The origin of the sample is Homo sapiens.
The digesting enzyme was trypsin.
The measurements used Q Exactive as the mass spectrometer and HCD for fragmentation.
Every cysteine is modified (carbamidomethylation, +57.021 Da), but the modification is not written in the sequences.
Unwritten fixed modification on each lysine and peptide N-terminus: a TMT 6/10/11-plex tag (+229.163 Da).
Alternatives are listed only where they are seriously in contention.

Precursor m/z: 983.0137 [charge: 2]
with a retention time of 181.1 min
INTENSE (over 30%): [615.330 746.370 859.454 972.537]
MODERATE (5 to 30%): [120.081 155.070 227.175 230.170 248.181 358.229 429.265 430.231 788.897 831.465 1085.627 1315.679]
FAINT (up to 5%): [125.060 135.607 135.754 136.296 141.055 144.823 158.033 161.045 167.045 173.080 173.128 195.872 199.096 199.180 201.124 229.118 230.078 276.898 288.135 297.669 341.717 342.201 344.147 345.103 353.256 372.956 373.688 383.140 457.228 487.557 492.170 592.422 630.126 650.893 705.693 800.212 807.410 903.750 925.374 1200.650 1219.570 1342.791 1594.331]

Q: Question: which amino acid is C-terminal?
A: Residue: valine (V).

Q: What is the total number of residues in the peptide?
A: It has 16 residues.

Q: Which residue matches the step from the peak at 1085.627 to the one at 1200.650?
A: Measured gap 115.023 versus residue mass 115.027: a match to aspartate (D).

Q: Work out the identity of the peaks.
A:
120.081 → imm F
173.128 → internal SI-CO
199.180 → internal IL-CO
201.124 → internal SI
227.175 → internal IL
229.118 → internal LD
230.078 → internal DN
230.170 → tag ion
342.201 → internal LLD
344.147 → internal LDD
345.103 → internal DDN
358.229 → b1
429.265 → b2
457.228 → internal LLDD
492.170 → internal DDNF
615.330 → b4
746.370 → b5
831.465 → a6
859.454 → b6
972.537 → b7
1085.627 → b8
1200.650 → b9
1315.679 → b10

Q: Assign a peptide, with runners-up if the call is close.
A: QAADMILLDDNFASIV [confident, 99%]

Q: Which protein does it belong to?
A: Sodium/potassium-transporting ATPase subunit alpha-1 (ATP1A1, P05023), residues 744 to 759 (shared; other genes: 3).